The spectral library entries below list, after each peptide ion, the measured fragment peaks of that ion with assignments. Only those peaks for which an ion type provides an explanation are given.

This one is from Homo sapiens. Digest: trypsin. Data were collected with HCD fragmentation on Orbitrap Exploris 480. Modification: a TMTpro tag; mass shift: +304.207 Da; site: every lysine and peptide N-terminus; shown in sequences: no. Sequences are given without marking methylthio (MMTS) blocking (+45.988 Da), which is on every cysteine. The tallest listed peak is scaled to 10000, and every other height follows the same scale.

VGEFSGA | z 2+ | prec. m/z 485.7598
117.0661 / 925 (int(SG-CO))
120.0810 / 10000 (Imm-F)
145.0611 / 2251 (int(SG))
147.0767 / 4075 (y2)
187.0714 / 467 (int(GE))
207.1131 / 346 (int(FS-CO))
216.0977 / 135 (y3-H2O)
217.0972 / 626 (int(FS-H2O))
234.1088 / 644 (y3)
235.1081 / 264 (int(FS))
305.2148 / 1617 (tag ion)
376.2884 / 1118 (a1)
404.2834 / 2612 (b1)
461.3048 / 2201 (b2)
562.3521 / 2186 (a3)
590.3473 / 6855 (b3)
709.4218 / 917 (a4)
737.4146 / 600 (b4)
824.4471 / 114 (b5)
Reliability: 85%